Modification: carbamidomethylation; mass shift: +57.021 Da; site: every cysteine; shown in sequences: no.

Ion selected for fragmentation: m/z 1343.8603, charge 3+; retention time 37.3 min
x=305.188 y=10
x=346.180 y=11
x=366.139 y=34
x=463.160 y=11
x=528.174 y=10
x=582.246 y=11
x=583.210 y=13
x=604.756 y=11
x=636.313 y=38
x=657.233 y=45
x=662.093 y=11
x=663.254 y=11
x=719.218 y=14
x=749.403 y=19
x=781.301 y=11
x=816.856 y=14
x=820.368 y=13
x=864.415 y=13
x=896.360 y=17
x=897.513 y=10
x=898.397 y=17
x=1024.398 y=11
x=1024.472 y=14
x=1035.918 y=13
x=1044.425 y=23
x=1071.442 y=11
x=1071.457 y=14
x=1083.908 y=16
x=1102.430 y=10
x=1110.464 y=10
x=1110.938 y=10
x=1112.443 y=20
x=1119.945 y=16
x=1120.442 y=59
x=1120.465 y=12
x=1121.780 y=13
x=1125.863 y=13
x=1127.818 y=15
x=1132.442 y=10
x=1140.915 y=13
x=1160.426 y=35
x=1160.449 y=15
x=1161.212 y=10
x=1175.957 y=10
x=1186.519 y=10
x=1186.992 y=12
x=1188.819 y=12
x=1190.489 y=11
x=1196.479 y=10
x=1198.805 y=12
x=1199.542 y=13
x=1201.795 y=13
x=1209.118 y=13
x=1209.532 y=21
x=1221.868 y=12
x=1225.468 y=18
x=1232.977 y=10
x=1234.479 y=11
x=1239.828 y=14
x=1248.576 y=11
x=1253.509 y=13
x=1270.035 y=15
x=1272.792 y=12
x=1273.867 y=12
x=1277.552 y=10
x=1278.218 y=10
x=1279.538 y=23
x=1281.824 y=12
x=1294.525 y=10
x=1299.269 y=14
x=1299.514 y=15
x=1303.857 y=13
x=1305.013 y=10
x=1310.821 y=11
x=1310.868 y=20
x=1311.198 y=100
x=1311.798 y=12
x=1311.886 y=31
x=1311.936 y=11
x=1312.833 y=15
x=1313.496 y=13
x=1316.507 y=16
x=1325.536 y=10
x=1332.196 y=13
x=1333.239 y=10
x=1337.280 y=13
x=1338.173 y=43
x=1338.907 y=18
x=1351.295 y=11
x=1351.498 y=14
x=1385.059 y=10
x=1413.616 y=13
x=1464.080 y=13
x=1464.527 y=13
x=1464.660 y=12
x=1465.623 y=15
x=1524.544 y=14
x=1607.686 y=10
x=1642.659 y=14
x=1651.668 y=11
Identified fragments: y3 = 305.19 | y6 = 636.31 | y7 = 749.40 | y8 = 864.42 | y11 = 1209.53 | y20^2+ = 1119.95 | b10 = 1190.49 | y14-H2O = 1464.66 | y14-NH3 = 1465.62 | y20-H2O^2+ = 1110.94 | y22-NH3^2+ = 1232.98 | prec-H3PO4^3+ = 1310.87 | y20^2+ 13C = 1120.44 | prec-H3PO4^3+ 13C = 1311.20
Best candidate: T[Phospho]INNQHSVESQDNDQPDY[Phospho]DSVASDEDTDLETTASK selected as M+1
Confidence: 0.05
Next best: TINNQHS[Phospho]VESQDNDQPDYDS[Phospho]VASDEDTDLETTASK selected as M+1 [0.05]; TINNQHS[Phospho]VESQDNDQPDYDSVAS[Phospho]DEDTDLETTASK selected as M+1 [0.05]; T[Phospho]INNQHSVESQDN[Deamidated]DQPDYDS[Phospho]VASDEDTDLETTASK [0.05]; other [0.80]
Measured neutral mass: 4028.559 Da (M+1 peak)

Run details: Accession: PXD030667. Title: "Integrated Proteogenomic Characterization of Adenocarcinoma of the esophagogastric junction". The sample originates from Homo sapiens. Digestion enzyme: trypsin. These spectra were measured on autoflex.